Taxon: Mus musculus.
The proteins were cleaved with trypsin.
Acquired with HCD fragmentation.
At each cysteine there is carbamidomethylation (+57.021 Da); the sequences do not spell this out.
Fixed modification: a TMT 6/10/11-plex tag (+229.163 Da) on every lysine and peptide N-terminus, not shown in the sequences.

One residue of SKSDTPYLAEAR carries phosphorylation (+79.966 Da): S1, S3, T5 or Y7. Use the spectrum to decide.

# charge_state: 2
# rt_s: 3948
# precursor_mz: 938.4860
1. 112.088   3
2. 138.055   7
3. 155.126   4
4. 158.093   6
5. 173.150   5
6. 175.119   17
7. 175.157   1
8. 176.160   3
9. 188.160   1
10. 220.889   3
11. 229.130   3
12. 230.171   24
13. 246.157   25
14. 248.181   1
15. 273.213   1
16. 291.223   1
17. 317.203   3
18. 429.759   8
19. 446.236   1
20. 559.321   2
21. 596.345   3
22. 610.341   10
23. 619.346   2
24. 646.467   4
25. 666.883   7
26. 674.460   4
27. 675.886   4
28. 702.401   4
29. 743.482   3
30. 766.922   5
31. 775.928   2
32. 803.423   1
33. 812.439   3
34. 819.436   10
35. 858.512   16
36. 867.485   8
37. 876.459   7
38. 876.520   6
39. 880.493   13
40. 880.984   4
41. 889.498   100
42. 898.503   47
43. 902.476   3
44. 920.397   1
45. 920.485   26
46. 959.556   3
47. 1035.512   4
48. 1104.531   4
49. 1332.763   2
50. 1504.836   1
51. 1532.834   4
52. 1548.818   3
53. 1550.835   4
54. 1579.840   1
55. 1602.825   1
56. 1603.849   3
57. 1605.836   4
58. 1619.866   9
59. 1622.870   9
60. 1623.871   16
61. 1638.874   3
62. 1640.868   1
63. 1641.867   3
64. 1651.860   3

With the modification on S3 there is a fit to b1 at 317.203 and b2 at 674.460; with it on S1 there is not. The fragment evidence, y8 at 920.485 and y9 at 1035.512, agrees with S3 but not with T5. Judged by y7 at 819.436, y8 at 920.485 and y9 at 1035.512, the fit is to S3 and not to Y7. S3 is the modified position, so the peptide reads SKS(ph)DTPYLAEAR.

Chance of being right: 99%
Annotation:
112.088: imm R-NH3
158.093: y1-NH3
175.119: y1
229.130: y2-NH3
230.171: intact tag
246.157: y2
317.203: b1
446.236: y4
559.321: y5
610.341: b7-H3PO4(2+)
646.467: a2
666.883: b8-H3PO4(2+)
674.460: b2
702.401: b9-H3PO4(2+)
743.482: b3-H3PO4
766.922: b10-H3PO4(2+)
819.436: y7
858.512: b4-H3PO4
889.498: prec-H3PO4(2+)
902.476: y8-H2O
920.485: y8
959.556: b5-H3PO4
1035.512: y9
1104.531: y10-H3PO4
1332.763: b8-H3PO4
1532.834: b10-H3PO4